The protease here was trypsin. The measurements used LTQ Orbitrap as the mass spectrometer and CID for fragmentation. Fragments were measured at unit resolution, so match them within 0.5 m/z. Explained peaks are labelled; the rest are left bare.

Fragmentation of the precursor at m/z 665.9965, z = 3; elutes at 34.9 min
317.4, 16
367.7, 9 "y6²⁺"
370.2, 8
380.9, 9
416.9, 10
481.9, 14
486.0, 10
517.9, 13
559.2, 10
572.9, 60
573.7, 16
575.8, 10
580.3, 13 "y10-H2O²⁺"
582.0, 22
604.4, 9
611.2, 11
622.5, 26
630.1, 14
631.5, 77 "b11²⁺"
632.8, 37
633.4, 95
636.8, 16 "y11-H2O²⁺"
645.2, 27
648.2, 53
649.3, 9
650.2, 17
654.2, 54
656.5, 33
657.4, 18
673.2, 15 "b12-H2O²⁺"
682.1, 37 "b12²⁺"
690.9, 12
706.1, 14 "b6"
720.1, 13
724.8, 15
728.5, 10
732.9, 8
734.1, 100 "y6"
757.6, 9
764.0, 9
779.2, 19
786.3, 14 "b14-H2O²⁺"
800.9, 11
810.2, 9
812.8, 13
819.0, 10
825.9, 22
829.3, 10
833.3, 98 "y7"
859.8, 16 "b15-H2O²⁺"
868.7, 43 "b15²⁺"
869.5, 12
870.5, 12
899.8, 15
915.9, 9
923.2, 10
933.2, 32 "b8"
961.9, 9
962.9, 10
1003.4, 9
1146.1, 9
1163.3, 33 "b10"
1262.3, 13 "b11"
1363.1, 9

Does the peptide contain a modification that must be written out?
Yes, record oxidation on M15.

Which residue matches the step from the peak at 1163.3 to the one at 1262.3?
The match is valine (V): gap 99.0, residue mass 99.1.

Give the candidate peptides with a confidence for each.
IQDDSFLNTEVTPEM(+15.99)LK
Probability: 99%

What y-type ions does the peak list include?
y6 and y7.